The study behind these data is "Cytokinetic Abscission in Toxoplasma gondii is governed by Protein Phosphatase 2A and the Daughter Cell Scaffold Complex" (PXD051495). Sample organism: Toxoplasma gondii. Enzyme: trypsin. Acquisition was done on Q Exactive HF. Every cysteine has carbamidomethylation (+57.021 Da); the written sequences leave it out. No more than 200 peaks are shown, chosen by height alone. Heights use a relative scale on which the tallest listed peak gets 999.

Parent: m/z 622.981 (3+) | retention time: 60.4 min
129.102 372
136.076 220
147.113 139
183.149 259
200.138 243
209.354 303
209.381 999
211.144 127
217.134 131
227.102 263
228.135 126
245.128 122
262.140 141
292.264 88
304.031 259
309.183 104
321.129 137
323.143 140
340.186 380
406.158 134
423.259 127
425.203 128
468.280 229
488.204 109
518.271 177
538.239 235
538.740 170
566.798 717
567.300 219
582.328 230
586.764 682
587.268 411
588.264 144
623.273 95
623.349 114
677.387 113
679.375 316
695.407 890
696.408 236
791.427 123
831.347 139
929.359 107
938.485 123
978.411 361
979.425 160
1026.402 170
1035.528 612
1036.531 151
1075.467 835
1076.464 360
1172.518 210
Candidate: NLKPEIPPFENYYDK [firm]
Mods: none; Calculated monoisotopic mass: 1865.9200 Da; Bonds covered: 9 of 14; Protein: Translation elongation factor 2 family protein, putative (TGME49_205470, S8F5K7); Residues: 937-951; Protein's organism: Toxoplasma gondii; Stretches of unproven order: N1-L2, K3-E5, E10-Y12
Fragment matches: 147.113 y1 +K, 262.140 y2 +D, 425.203 y3 +Y, 831.347 y6 +ENY, 978.411 y7 +F, 1075.467 y8 +P, 538.239 y8 2+, 1172.518 y9 +P, 586.764 y9 2+, 228.135 b2 +NL, 582.328 b5 +KPE, 695.407 b6 +I, 129.102 y1-H2O, 677.387 b6-H2O, 200.138 a2, 183.149 internal-IP-CO, 211.144 internal-IP, 217.134 internal-PF-CO, 227.102 internal-PE, 245.128 internal-PF, 340.186 internal-PEI, 468.280 internal-LKPE, 136.076 Imm-Y, 538.740 y8 2+ iso1, 587.268 y9 2+ iso1, 696.408 b6 iso1, 1076.464 y8 iso1